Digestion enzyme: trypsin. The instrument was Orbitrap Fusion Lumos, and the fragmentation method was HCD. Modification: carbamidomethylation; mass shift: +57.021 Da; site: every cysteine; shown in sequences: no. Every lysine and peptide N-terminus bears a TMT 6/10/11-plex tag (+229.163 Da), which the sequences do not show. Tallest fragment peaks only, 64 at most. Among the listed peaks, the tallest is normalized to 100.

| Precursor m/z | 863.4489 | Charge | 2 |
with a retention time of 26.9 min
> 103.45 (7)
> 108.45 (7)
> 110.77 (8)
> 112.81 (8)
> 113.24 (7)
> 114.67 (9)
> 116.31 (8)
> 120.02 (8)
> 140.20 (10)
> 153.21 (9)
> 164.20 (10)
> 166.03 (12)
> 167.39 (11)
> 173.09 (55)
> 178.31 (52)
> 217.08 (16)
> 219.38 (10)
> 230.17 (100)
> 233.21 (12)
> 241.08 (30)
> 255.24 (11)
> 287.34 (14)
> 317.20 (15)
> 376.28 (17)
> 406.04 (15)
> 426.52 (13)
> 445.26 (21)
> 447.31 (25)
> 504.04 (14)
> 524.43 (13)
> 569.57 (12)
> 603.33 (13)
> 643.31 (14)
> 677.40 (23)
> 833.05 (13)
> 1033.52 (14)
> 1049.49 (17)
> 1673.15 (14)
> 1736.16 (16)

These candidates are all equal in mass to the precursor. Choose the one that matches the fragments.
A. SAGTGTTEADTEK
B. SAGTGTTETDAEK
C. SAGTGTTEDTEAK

C
Number of matched b and y ions: 4 for A, 4 for B and 7 for C.

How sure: 99%
Identified fragments: 230.17 cleaved tag | 317.20 b1 | 376.28 y1 | 445.26 b3 | 447.31 y2 | 603.33 b5 | 677.40 y4 | 1049.49 b9